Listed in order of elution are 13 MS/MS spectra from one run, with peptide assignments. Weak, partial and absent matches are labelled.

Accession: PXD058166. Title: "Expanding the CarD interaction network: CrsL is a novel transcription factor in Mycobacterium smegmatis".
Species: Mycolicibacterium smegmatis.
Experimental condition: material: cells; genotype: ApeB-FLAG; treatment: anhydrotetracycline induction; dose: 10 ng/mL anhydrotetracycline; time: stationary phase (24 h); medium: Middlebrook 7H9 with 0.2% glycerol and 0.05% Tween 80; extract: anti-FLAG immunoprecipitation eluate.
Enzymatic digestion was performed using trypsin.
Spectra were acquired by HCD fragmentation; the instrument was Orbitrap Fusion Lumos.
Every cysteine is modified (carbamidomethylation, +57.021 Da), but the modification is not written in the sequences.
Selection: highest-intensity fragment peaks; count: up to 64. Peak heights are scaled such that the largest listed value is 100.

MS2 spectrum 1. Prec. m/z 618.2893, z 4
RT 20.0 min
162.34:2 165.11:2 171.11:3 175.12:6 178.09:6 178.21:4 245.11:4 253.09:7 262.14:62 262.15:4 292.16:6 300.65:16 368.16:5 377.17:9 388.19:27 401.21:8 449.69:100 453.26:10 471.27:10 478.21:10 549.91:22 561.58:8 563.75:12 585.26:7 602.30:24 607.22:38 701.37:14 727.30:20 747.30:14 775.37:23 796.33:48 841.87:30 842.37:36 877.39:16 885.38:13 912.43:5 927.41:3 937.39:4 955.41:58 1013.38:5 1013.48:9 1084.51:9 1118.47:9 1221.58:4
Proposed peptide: RVAGSMVASGDM[+15.9949]AHATHPNYPER
Estimated probability: 85%
PTMs: oxidation on M12 | Matched intensity: 22% | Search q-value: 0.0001 | Taxon: Mycolicibacterium smegmatis
What each peak is:
175.12 y1
401.21 y3
775.37 y6
388.19 y6(2+)
912.43 y7
1013.48 y8
1084.51 y9
1221.58 y10
885.38 y16(2+)
471.27 b5
602.30 b6
701.37 b7
453.26 b5-H2O

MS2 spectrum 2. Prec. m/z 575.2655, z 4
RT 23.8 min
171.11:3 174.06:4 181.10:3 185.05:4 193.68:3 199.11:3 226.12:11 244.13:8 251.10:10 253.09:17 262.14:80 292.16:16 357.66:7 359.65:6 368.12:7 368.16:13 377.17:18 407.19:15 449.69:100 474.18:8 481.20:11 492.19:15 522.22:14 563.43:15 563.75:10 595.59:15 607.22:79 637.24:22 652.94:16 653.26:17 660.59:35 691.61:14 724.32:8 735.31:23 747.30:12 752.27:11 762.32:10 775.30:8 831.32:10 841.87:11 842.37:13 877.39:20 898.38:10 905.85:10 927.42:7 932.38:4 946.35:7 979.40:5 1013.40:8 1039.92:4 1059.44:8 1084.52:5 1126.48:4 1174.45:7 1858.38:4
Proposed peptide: VAGSMVASGDMAHATHPNYPER
Estimated probability: 60%
What each peak is:
1084.52 y9
841.87 y15(2+)
877.39 y16(2+)
171.11 b2
842.37 y15(2+) M+1

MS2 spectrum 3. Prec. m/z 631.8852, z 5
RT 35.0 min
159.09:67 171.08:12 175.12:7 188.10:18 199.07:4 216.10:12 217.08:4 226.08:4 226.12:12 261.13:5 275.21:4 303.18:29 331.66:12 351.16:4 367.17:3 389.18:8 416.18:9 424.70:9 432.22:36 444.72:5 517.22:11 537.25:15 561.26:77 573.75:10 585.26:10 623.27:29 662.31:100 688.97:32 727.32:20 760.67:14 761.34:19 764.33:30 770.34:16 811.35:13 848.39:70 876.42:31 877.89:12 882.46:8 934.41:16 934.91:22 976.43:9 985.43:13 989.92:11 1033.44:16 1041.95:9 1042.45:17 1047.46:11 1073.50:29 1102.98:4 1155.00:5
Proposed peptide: NTDELRENWNESHRWDPQWTEEQR
Estimated probability: 90%
PTMs: none | Matched intensity: 62% | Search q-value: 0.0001 | Taxon: Mycolicibacterium smegmatis
What each peak is:
175.12 y1
303.18 y2
432.22 y3
561.26 y4
662.31 y5
331.66 y5(2+)
848.39 y6
424.70 y6(2+)
1073.50 y8
537.25 y8(2+)
877.89 y13(2+)
216.10 b2
1041.95 b16(2+)
727.32 b17(3+)
416.18 y6-NH3(2+)
199.07 b2-NH3
1033.44 b16-NH3(2+)
188.10 a2
217.08 internal TD
226.12 internal PQ
159.09 W immonium
1042.45 b16(2+) M+1

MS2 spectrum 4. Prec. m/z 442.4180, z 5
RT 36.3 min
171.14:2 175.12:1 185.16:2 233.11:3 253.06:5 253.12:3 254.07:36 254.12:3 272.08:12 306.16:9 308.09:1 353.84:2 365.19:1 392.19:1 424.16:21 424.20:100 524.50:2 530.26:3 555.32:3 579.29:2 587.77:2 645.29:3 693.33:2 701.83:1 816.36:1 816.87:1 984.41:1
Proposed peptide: IGGHLVDNIDDHMTRLDMR
Estimated probability: 90%
PTMs: none | Matched intensity: 12% | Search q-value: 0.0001 | Taxon: Mycolicibacterium smegmatis
What each peak is:
175.12 y1
306.16 y2
530.26 y8(2+)
353.84 y8(3+)
587.77 y9(2+)
392.19 y9(3+)
645.29 y10(2+)
701.83 y11(2+)
816.36 y13(2+)
365.19 b4
816.87 y13(2+) M+1

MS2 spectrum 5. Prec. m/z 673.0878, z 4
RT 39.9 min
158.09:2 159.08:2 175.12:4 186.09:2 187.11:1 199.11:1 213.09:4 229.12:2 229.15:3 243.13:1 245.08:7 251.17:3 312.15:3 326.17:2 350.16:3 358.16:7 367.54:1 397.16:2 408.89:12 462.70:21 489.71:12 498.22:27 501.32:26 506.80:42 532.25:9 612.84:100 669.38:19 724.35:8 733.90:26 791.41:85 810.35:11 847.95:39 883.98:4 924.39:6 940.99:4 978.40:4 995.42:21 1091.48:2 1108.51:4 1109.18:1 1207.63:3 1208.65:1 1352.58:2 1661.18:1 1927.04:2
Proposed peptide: ASNGHSAGQNAIDELPDISPVDGIRR
Estimated probability: 90%
PTMs: none | Matched intensity: 93% | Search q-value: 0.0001
What each peak is:
175.12 y1
501.32 y4
251.17 y4(2+)
506.80 y9(2+)
612.84 y11(2+)
408.89 y11(3+)
669.38 y12(2+)
733.90 y13(2+)
791.41 y14(2+)
847.95 y15(2+)
159.08 b2
810.35 b9
924.39 b10
462.70 b10(2+)
995.42 b11
498.22 b11(2+)
1108.51 b12
1352.58 b14
158.09 y1-NH3
1207.63 y11-NH3
397.16 b9-NH3(2+)
978.40 b11-NH3
489.71 b11-NH3(2+)
1091.48 b12-NH3
186.09 internal GQ
213.09 internal PD
229.12 internal ID
243.13 internal EL
245.08 internal DE
312.15 internal PVD
326.17 internal LPD
358.16 internal IDE

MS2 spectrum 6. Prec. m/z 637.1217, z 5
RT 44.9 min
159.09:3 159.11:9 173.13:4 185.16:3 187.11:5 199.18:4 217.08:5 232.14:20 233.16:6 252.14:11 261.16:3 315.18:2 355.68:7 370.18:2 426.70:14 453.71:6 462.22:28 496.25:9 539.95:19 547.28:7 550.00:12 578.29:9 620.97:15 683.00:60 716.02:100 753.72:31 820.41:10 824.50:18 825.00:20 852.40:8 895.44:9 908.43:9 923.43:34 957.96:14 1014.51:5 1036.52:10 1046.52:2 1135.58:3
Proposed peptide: TGRPYYNAIVWQDTRTDSIAAALDRDGR
Estimated probability: 90%
PTMs: none | Matched intensity: 72% | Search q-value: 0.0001 | Taxon: Mycolicibacterium smegmatis
What each peak is:
232.14 y2
252.14 y4(2+)
539.95 y15(3+)
578.29 y16(3+)
620.97 y17(3+)
683.00 y18(3+)
716.02 y19(3+)
753.72 y20(3+)
315.18 b3
852.40 b7
426.70 b7(2+)
923.43 b8
462.22 b8(2+)
1036.52 b9
1135.58 b10
453.71 b8-NH3(2+)
895.44 a8
217.08 internal DT
159.09 W immonium

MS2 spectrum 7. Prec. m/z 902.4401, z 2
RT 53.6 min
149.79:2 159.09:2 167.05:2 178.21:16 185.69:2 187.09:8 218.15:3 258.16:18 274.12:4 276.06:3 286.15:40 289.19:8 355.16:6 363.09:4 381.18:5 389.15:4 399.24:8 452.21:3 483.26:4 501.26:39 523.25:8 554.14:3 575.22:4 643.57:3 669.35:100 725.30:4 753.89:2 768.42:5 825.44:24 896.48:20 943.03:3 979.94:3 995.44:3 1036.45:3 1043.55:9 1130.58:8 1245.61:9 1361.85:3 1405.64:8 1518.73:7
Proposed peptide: VWLCDSFAGVPAPDAAK
Estimated probability: 99%
PTMs: only the fixed ones | Matched intensity: 87% | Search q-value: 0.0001
What each peak is:
218.15 y2
289.19 y3
501.26 y5
669.35 y7
768.42 y8
825.44 y9
896.48 y10
1043.55 y11
1130.58 y12
1245.61 y13
1405.64 y14
1518.73 y15
286.15 b2
399.24 b3
1036.45 b9
483.26 y5-H2O
258.16 a2
274.12 internal LC
276.06 internal CD
355.16 internal APDA
363.09 internal CDS
381.18 internal PAPD
389.15 internal LCD
452.21 internal PAPDA
523.25 internal PAPDAA
575.22 internal WLCD
159.09 W immonium

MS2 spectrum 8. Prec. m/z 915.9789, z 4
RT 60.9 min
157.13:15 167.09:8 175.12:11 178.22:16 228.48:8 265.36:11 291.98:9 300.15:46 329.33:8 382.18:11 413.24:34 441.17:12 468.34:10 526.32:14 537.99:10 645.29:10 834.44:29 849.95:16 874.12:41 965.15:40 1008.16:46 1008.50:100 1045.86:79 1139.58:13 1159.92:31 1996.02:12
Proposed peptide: AIDLLLEASDRWPHAGAFGPLIRDPDGAIYPSAR
Estimated probability: 90%
PTMs: none | Matched intensity: 73% | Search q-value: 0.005
What each peak is:
175.12 y1
834.44 y8
1139.58 y22(2+)
874.12 y24(3+)
965.15 y27(3+)
1008.16 y28(3+)
1045.86 y29(3+)
300.15 b3
413.24 b4
526.32 b5
157.13 a2
1008.50 y28(3+) M+1

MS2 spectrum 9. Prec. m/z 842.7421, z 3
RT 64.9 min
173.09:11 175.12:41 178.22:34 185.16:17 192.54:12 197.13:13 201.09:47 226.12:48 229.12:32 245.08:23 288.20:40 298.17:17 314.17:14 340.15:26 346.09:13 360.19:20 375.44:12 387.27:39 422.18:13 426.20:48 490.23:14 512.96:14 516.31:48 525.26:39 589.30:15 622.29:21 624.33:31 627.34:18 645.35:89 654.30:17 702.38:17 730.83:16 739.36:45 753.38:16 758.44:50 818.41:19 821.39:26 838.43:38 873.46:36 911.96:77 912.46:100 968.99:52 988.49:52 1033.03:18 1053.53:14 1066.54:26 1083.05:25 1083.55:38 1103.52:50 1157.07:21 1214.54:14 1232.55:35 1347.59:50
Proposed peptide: EALPQAEVVELDEDDDIEEVLR
Estimated probability: 99%
PTMs: none | Matched intensity: 61% | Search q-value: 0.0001 | Taxon: Mycolicibacterium smegmatis
What each peak is:
175.12 y1
288.20 y2
387.27 y3
516.31 y4
645.35 y5
758.44 y6
873.46 y7
988.49 y8
1103.52 y9
1232.55 y10
1347.59 y11
730.83 y12(2+)
201.09 b2
314.17 b3
739.36 b7
838.43 b8
1066.54 b10
627.34 y5-H2O
1214.54 y10-H2O
821.39 b8-NH3
173.09 a2
226.12 internal PQ
229.12 internal EV
245.08 internal DE
346.09 internal DDD
426.20 internal PQAE
525.26 internal PQAEV
624.33 internal PQAEVV

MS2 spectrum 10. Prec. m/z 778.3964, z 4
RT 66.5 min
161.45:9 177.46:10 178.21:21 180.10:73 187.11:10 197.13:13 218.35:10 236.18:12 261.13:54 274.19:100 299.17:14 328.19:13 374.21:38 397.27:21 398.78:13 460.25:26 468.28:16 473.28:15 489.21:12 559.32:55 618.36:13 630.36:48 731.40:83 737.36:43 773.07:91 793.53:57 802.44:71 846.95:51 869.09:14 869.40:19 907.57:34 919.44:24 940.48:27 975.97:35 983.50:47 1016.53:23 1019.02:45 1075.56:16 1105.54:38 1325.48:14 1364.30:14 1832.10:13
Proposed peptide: LM[+15.9949]LVDVDADALKAHADTLGEDVATAVADVR
Estimated probability: 90%
PTMs: oxidation on M2 | Matched intensity: 49% | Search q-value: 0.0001 | Taxon: Mycolicibacterium smegmatis
What each peak is:
274.19 y2
460.25 y4
559.32 y5
630.36 y6
731.40 y7
802.44 y8
1016.53 y10
261.13 b2
374.21 b3
473.28 b4
983.50 b19(2+)
1105.54 b21(2+)
737.36 b21(3+)
197.13 b2-CH4SO
328.19 internal LVD

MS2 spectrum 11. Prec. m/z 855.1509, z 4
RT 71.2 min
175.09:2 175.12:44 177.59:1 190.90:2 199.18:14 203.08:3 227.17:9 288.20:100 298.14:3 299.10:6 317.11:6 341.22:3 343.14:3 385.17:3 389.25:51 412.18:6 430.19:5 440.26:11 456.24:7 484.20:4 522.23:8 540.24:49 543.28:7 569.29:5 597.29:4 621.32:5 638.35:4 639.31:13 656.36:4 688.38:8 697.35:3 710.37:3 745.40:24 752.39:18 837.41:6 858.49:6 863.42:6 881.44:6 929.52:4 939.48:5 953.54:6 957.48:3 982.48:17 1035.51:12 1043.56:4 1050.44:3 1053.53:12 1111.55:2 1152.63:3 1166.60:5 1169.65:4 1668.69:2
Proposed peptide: MAASAPDAETHQDDDPLFADIYNAIGPSVMVR
Estimated probability: 60%
What each peak is:
175.12 y1
688.38 y6
745.40 y7
858.49 y8
929.52 y9
1043.56 y10
203.08 b2
343.14 b4-H2O
175.09 a2

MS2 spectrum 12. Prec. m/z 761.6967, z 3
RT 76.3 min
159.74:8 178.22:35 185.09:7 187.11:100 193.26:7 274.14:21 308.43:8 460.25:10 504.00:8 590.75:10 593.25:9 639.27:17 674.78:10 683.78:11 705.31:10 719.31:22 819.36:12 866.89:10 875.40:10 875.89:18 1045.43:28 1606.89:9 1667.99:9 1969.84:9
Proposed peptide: EFM[+15.9949]GAHDVAAYSAALQAFLSPA
Estimated probability: 90%
PTMs: oxidation on M3 | Matched intensity: 62% | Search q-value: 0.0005 | Taxon: Mycolicibacterium smegmatis
What each peak is:
187.11 y2
274.14 y3
1045.43 b10
683.78 b13(2+)
719.31 b14(2+)
875.40 b17(2+)
639.27 b12-H2O(2+)
674.78 b13-H2O(2+)
866.89 b17-NH3(2+)
185.09 internal SP
460.25 internal LQAF

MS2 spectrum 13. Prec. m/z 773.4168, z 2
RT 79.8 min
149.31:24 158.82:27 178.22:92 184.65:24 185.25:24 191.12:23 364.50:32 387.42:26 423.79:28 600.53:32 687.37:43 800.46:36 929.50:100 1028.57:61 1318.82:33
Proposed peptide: AFDALVEIVEAAAAR
Estimated probability: 90%
PTMs: none | Matched intensity: 44% | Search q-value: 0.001 | Taxon: Mycolicibacterium smegmatis
What each peak is:
687.37 y7
800.46 y8
929.50 y9
1028.57 y10
191.12 a2